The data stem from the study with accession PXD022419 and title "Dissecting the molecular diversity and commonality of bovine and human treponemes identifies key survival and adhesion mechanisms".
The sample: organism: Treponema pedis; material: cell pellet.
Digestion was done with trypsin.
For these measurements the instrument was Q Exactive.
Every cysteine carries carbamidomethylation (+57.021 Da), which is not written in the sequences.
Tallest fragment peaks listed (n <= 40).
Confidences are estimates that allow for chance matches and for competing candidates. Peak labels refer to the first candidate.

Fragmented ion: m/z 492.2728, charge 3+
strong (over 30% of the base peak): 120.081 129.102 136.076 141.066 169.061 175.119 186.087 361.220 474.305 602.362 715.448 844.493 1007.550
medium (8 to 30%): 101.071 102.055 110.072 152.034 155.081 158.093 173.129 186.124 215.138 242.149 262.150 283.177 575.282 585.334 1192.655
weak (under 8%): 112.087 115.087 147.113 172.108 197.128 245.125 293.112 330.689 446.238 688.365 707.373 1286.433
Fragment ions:
* 1007.550 = y8
* 474.305 = y4
* 136.076 = immonium Y
* 169.061 = b2-NH3
* 361.220 = y3
* 844.493 = y7
* 175.119 = y1
* 602.362 = y5
* 715.448 = y6
* 186.087 = b2
* 186.124 = int GK
* 158.093 = a2
* 283.177 = int PGK
* 262.150 = y2
* 585.334 = y5-NH3
* 101.071 = immonium Q
* 1192.655 = y10
* 242.149 = int LQ
* 102.055 = immonium E
* 155.081 = int PG
* 575.282 = int PGKYE
* 293.112 = int YE
* 446.238 = int PGKY
* 688.365 = int PGKYEL
* 112.087 = immonium R-NH3
* 245.125 = y2-NH3
* 172.108 = y3-H2O(2+)
Match: ANPGKYELQLVSR (very high, 99%)
Mods: none | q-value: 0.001